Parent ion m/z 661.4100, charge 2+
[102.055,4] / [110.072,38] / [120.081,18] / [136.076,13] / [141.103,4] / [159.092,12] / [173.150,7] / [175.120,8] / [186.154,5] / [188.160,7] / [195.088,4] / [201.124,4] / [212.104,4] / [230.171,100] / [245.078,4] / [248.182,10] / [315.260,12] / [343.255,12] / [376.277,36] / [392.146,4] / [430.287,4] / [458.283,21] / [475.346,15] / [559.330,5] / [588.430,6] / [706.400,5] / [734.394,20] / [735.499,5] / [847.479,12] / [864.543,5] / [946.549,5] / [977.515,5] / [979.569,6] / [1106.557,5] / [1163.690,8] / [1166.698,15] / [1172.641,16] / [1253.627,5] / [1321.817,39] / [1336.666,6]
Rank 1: (+229.16)-LDEFLVK(+229.16) 75%; alternatively (+229.16)-IDEFIVK(+229.16) 25%
Identified fragments, assuming the first: 230.171 is whole tag, 1321.817 is precursor+, 376.277 is y1+, 458.283 is b2+, 734.394 is b4+, 120.081 is Imm-F, 475.346 is y2+, 847.479 is b5+, 315.260 is a1+, 343.255 is b1+, 588.430 is y3+, 979.569 is y6+, 864.543 is y5+, 706.400 is a4+, 946.549 is b6+, 735.499 is y4+, 559.330 is a3+, 392.146 is internal DEF, 102.055 is Imm-E, 430.287 is a2+

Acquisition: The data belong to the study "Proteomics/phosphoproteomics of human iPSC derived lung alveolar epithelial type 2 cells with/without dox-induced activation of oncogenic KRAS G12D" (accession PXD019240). Origin (species): Homo sapiens. The digest was prepared with trypsin. The mass spectrometer used for acquisition was Q Exactive HF-X. Charge deconvolution was applied to those fragments whose charge was readable.